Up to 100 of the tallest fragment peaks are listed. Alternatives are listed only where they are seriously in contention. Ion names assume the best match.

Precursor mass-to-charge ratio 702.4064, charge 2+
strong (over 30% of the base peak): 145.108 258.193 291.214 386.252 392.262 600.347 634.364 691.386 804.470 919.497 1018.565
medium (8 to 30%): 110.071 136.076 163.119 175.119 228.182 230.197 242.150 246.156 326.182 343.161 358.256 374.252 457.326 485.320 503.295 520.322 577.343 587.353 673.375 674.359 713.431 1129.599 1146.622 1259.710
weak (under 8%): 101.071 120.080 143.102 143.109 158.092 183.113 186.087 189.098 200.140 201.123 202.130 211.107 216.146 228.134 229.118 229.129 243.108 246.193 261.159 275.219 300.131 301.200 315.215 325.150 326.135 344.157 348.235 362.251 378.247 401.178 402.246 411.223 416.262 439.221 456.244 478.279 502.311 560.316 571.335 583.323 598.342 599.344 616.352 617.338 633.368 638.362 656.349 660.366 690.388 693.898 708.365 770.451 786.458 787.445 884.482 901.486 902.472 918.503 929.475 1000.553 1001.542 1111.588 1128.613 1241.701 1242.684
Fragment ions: 291.214 is y(1) +K[+144.1021] | 392.262 is y(2) +T | 520.322 is y(3) +Q | 577.343 is y(4) +G | 634.364 is y(5) +G | 691.386 is y(6) +G | 804.470 is y(7) +I | 919.497 is y(8) +D | 1018.565 is y(9) +V | 1146.622 is y(10) +Q | 258.193 is b(1) +[+144.1021]-I | 386.252 is b(2) +Q | 485.320 is b(3) +V | 600.347 is b(4) +D | 713.431 is b(5) +I | 770.451 is b(6) +G | 374.252 is y(2)-H2O | 502.311 is y(3)-H2O | 503.295 is y(3)-NH3 | 560.316 is y(4)-NH3 | 616.352 is y(5)-H2O | 617.338 is y(5)-NH3 | 673.375 is y(6)-H2O | 674.359 is y(6)-NH3 | 786.458 is y(7)-H2O | 787.445 is y(7)-NH3 | 901.486 is y(8)-H2O | 902.472 is y(8)-NH3 | 1000.553 is y(9)-H2O | 1001.542 is y(9)-NH3 | 1128.613 is y(10)-H2O | 1129.599 is y(10)-NH3 | 583.323 is b(4)-NH3 | 230.197 is a(1) | 358.256 is a(2) | 457.326 is a(3) | 693.898 is precursor-NH3²⁺ | 158.092 is int. GQ-CO | 186.087 is int. GQ | 200.140 is int. QV-CO | 201.123 is int. DI-CO | 228.134 is int. QV | 229.118 is int. DI | 243.108 is int. GGQ | 300.131 is int. GGGQ | 343.161 is int. QVD | 344.157 is int. GGQT | 456.244 is int. QVDI | 101.071 is imm Q | 145.108 is intact tag
Best hit: [+144.1021]-IQVDIGGGQTK[+144.1021]
Chance of being right: 0.99
Other contenders: nothing close
Mods: an iTRAQ 4-plex tag on the N-terminus and an iTRAQ 4-plex tag on K11
Precursor mass error: -2.9 ppm
Protein: Endoplasmic reticulum chaperone BiP (Hspa5, P20029)
Residues: 129-139
Measured neutral mass: 1402.798 Da
Residues whose order the peaks leave open: none

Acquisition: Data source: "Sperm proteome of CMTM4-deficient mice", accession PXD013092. Organism: Mus musculus. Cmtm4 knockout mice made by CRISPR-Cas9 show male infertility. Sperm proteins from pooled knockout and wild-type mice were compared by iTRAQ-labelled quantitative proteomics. Sample details: material: sperm; itraq mix: Cmtm4 knockout and wild type. Proteolysis was carried out with trypsin. Which instrument? Q Exactive.